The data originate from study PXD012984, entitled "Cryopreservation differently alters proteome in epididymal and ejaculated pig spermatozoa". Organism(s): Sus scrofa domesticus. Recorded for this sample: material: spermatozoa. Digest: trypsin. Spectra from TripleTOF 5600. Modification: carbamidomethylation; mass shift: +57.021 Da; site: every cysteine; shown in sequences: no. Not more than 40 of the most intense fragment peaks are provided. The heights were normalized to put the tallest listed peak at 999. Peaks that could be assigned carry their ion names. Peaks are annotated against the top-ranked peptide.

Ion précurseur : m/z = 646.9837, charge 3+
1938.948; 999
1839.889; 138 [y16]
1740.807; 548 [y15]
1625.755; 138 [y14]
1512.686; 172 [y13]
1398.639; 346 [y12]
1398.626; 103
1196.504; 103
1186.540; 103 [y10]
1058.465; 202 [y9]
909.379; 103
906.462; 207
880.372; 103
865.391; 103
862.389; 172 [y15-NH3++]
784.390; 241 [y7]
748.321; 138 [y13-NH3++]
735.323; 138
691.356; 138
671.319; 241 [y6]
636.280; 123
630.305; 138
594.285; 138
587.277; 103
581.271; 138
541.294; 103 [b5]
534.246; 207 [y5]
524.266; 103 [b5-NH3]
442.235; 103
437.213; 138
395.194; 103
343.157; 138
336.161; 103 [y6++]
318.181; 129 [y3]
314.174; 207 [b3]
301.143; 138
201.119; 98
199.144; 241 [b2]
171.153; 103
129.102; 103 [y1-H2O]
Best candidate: VVDLNPDKNCIHTDNGK
Conf.: confident, 99%
Alternative assignments: n/a
Chemical formula: C80H131N25O29S; Theoretical neutral mass: 1937.9265 Da; Backbone bonds with an ion: 11 of 16; Measured neutral mass: 1937.929 Da